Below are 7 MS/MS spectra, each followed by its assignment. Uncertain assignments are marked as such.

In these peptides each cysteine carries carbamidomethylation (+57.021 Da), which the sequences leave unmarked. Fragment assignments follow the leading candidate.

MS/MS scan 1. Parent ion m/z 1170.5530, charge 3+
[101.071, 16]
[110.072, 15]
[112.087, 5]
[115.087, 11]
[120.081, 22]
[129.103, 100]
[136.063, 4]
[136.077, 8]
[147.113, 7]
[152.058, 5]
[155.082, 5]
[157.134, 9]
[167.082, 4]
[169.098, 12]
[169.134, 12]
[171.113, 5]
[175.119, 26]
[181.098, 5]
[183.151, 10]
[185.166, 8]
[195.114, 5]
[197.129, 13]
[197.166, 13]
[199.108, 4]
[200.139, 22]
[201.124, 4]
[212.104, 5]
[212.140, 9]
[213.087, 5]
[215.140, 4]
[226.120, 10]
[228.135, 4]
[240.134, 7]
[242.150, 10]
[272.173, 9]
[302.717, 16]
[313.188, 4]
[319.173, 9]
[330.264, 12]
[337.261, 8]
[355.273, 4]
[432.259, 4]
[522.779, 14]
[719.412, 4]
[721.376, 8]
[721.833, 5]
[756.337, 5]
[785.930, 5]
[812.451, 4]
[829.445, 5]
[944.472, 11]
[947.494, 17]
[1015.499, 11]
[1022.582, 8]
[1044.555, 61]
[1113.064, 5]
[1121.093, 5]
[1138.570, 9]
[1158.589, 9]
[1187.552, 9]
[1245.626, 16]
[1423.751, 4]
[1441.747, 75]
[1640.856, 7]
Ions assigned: 175.119 -> y1 +R; 319.173 -> y3 +GS; 432.259 -> y4 +L; 719.412 -> y7 +SSI; 947.494 -> y9 +PM; 1044.555 -> y10 +P; 522.779 -> y10^2+; 1158.589 -> y11 +N; 1245.626 -> y12 +S; 1441.747 -> y14 +PV; 721.376 -> y14^2+; 1640.856 -> y16 +AK; 355.273 -> b3 +KLL; 829.445 -> b8; 944.472 -> b9 +D; 1015.499 -> b10 +A; 1187.552 -> b12 +GD; 1423.751 -> y14-H2O; 1113.064 -> y22-H3PO4^2+; 337.261 -> b3-H2O; 169.134 -> b3-H2O^2+; 721.833 -> b15-H3PO4^2+; 171.113 -> internal-LG; 195.114 -> internal-PP; 197.129 -> internal-PV; 200.139 -> internal-AK; 201.124 -> internal-SI; 212.104 -> internal-NP; 242.150 -> internal-LQ; 101.071 -> immonium Q; 112.087 -> immonium R-NH3
Ranked matches:
#1 KLLQGSSDDAGDGS(+79.97)ESEIAKPVSNPPMSSILGSR, possible
#2 KLLQGSSDDAGDGSES(+79.97)EIAKPVSNPPMSSILGSR, possible

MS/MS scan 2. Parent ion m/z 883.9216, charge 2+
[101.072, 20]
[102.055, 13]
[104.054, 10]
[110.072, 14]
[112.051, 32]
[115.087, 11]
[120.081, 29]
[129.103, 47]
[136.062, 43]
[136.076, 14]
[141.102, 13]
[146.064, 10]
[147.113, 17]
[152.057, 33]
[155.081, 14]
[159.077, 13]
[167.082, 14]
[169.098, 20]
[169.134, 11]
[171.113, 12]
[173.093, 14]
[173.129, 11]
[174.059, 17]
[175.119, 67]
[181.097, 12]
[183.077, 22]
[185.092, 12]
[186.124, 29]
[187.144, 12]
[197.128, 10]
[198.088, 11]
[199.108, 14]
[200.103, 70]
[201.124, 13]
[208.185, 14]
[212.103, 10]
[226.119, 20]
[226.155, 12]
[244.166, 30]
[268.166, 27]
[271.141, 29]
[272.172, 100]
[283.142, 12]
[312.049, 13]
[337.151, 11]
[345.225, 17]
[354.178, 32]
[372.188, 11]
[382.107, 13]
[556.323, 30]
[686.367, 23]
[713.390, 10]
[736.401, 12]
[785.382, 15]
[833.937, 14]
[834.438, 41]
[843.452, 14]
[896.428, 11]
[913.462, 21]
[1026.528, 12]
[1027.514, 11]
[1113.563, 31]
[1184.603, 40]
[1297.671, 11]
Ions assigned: 175.119 -> y1 +R; 345.225 -> y3 +GL; 200.103 -> b2 +AQ; 271.141 -> b3 +A; 372.188 -> b4 +T; 556.323 -> y6-H2O; 1026.528 -> y10-H2O; 1027.514 -> y10-NH3; 1113.563 -> y11-H3PO4; 1184.603 -> y12-H3PO4; 183.077 -> b2-NH3; 354.178 -> b4-H2O; 101.072 -> immonium Q
Ranked matches:
#1 AQATIAS(+79.97)LQNDAASGLR, likely
#2 AQATIASLQNDAAS(+79.97)GLR, unlikely

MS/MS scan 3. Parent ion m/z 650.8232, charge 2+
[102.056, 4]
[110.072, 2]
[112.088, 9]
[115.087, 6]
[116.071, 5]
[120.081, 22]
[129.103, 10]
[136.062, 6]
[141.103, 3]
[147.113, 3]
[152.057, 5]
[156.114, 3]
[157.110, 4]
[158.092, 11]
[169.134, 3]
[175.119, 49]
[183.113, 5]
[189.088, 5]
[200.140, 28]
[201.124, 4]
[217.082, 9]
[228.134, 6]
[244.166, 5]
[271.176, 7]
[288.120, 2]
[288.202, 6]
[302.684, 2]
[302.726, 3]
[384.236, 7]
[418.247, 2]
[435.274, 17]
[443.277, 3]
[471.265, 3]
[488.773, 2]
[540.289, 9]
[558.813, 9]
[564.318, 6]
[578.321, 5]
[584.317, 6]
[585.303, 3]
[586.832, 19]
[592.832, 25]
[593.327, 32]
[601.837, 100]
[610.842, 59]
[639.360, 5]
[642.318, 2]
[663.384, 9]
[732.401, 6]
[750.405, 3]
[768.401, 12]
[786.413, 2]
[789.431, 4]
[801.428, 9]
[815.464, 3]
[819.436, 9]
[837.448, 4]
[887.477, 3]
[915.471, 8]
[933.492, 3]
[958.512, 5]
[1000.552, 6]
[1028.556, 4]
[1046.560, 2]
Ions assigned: 175.119 -> y1 +R; 288.202 -> y2 +L; 435.274 -> y3 +F; 564.318 -> y4 +E; 663.384 -> y5 +V; 228.134 -> b2 +NI; 384.236 -> b3 +R; 471.265 -> b4 +S; 157.110 -> y1-H2O; 158.092 -> y1-NH3; 271.176 -> y2-NH3; 418.247 -> y3-NH3; 732.401 -> y6-H3PO4; 819.436 -> y7-H3PO4; 540.289 -> b5-H3PO4; 639.360 -> b6-H3PO4; 768.401 -> b7-H3PO4; 915.471 -> b8-H3PO4; 1028.556 -> b9-H3PO4; 200.140 -> a2; 601.837 -> prec-H3PO4^2+; 642.318 -> prec-NH3^2+; 102.056 -> immonium E; 112.088 -> immonium R-NH3; 120.081 -> immonium F
Ranked matches:
#1 NIRSS(+79.97)VEFLR, probable
#2 NIRS(+79.97)SVEFLR, unlikely
Bonds covered: 8 of 9

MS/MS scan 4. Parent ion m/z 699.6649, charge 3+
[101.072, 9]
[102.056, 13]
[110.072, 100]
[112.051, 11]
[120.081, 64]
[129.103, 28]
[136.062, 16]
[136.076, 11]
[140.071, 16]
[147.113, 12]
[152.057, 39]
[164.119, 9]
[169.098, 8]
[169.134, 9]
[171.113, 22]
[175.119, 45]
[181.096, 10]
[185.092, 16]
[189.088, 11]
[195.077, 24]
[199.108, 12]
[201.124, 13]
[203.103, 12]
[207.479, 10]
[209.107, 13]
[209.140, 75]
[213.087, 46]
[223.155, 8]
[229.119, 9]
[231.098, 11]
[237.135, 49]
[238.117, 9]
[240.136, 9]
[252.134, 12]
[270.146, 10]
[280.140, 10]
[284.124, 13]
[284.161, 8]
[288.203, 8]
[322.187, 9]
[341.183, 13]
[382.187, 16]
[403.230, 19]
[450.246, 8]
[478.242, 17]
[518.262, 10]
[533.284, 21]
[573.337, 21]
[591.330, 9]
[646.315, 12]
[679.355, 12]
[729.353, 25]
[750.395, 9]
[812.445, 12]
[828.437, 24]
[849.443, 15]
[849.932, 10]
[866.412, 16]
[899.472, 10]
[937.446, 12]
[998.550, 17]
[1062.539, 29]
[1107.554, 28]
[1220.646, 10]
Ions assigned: 175.119 -> y1 +R; 403.230 -> y3 +VE; 518.262 -> y4 +D; 646.315 -> y5 +Q; 231.098 -> b2 +ET; 729.353 -> y6-H3PO4; 866.412 -> y7-H3PO4; 937.446 -> y8-H3PO4; 1107.554 -> y10-H3PO4; 1220.646 -> y11-H3PO4; 679.355 -> y12-H3PO4^2+; 750.395 -> y14-H3PO4^2+; 849.443 -> y16-H3PO4^2+; 213.087 -> b2-H2O; 284.124 -> b3-H2O; 102.056 -> a1; 203.103 -> a2; 252.134 -> internal-TAP-H2O; 270.146 -> internal-TAP; 280.140 -> internal-AAH; 322.187 -> internal-AHI; 341.183 -> internal-APTA; 478.242 -> internal-PTAAH; 101.072 -> immonium Q; 110.072 -> immonium H
Ranked matches:
#1 ETAPTAAHIGLAHT(+79.97)QDVER, confident
Bonds covered: 5 of 18

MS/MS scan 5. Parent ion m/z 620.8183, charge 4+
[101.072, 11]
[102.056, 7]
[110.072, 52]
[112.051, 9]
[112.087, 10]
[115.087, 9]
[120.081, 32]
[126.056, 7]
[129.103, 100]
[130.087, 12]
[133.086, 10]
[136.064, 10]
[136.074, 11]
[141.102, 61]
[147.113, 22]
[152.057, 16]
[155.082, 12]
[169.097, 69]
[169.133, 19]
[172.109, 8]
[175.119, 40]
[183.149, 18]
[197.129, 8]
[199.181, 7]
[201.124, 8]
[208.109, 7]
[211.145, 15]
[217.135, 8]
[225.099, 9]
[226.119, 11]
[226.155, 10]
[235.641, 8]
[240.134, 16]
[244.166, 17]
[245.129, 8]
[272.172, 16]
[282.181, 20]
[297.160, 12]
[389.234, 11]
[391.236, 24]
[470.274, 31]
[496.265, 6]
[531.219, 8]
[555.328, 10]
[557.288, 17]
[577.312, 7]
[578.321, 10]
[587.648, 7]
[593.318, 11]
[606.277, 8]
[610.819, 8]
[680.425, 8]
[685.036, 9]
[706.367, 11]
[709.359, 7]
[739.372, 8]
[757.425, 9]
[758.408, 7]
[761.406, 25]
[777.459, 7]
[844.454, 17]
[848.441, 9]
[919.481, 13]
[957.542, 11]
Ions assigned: 175.119 -> y1 +R; 496.265 -> y4 +PHS; 593.318 -> y5 +P; 297.160 -> y5^2+; 761.406 -> y7 +PA; 848.441 -> y8 +S; 709.359 -> y20^3+; 169.097 -> b2 +AP; 245.129 -> y2-NH3; 739.372 -> b15-H2O^2+; 141.102 -> a2; 240.134 -> internal-PAA; 110.072 -> immonium H; 112.087 -> immonium R-NH3
Ranked matches:
#1 APVSAS(+79.97)PLLPRSPAAHSPAPPHSR, possible
#2 APVSASPLLPRS(+79.97)PAAHSPAPPHSR, unlikely
#3 APVS(+79.97)ASPLLPRSPAAHSPAPPHSR, unlikely

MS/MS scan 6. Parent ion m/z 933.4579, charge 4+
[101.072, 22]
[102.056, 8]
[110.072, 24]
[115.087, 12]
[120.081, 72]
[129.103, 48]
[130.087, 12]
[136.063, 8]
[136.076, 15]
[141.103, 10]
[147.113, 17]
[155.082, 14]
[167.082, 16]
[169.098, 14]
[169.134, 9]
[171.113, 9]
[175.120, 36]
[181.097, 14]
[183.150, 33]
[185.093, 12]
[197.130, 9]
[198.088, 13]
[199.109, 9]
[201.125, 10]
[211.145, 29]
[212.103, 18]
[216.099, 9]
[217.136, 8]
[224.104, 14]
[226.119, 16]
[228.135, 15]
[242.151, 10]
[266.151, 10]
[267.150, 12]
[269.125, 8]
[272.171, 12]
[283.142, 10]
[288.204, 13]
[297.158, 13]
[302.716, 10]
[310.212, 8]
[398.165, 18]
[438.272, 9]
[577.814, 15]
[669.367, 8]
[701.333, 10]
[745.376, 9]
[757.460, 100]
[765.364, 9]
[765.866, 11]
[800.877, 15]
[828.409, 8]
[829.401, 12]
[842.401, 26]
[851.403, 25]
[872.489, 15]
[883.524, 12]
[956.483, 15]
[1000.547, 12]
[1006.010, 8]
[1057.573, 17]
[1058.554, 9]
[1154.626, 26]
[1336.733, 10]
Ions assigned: 175.120 -> y1 +R; 288.204 -> y2 +L; 757.460 -> y7; 872.489 -> y8 +D; 1000.547 -> y10 +GA; 1057.573 -> y11 +G; 1154.626 -> y12 +P; 577.814 -> y12^2+; 701.333 -> b13^2+; 765.364 -> b15^2+ +AG; 800.877 -> b16^2+ +A; 851.403 -> b17^2+ +T; 956.483 -> b19^2+ +PI; 1006.010 -> b20^2+ +V; 1336.733 -> y14-H3PO4; 842.401 -> b17-H2O^2+; 267.150 -> a2; 155.082 -> internal-PG; 171.113 -> internal-AV; 181.097 -> internal-TP-H2O; 183.150 -> internal-PI-CO; 198.088 -> internal-QS-H2O; 199.109 -> internal-TP; 211.145 -> internal-PI; 212.103 -> internal-PGG; 216.099 -> internal-QS; 228.135 -> internal-VQ; 283.142 -> internal-PGGA; 310.212 -> internal-PIV; 438.272 -> internal-PIVQ; 101.072 -> immonium Q; 110.072 -> immonium H; 120.081 -> immonium F; 765.866 -> b15^2+ iso1
Ranked matches:
#1 FFSGHDDGRTPIAAGATPIVQSALS(+79.97)PGGADPTTAVLR, probable
#2 FFSGHDDGRTPIAAGATPIVQS(+79.97)ALSPGGADPTTAVLR, unlikely
Bonds covered: 13 of 36

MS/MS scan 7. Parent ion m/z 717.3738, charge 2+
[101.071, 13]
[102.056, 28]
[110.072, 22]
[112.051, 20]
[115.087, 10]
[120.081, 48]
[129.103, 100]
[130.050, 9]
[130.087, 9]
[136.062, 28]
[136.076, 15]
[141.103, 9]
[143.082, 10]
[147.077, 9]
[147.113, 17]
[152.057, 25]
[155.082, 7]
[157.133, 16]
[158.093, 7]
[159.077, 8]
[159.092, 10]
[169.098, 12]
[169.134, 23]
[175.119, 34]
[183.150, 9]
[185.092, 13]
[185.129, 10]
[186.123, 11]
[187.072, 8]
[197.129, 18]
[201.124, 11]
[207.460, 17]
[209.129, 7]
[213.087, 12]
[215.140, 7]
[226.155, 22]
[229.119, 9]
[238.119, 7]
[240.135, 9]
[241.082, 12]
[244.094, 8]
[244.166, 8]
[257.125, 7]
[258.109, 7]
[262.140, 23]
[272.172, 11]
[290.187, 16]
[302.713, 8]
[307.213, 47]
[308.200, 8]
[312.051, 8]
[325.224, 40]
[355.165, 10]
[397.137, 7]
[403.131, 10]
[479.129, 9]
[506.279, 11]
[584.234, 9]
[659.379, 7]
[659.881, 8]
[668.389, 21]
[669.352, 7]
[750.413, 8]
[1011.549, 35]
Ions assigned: 262.140 -> y2 +KD; 226.155 -> b2 +KP; 325.224 -> b3 +V; 355.165 -> y6-H2O^2+; 1011.549 -> y10-H3PO4; 506.279 -> y10-H3PO4^2+; 209.129 -> b2-NH3; 307.213 -> b3-H2O; 308.200 -> b3-NH3; 668.389 -> prec-H3PO4^2+; 102.056 -> immonium E
Ranked matches:
#1 KPVPVEGS(+79.97)LGKKD, probable
Bonds covered: 3 of 12

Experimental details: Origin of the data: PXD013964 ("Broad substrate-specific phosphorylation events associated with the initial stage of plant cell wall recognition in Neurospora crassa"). The sample under study is from Neurospora crassa. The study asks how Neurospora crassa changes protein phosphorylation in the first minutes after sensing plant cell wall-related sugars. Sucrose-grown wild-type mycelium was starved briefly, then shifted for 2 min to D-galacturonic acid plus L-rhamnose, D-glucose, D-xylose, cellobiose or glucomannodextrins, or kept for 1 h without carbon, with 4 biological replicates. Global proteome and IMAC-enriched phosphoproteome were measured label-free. The proteins had been digested by trypsin. Mass spectrometer used: Q Exactive.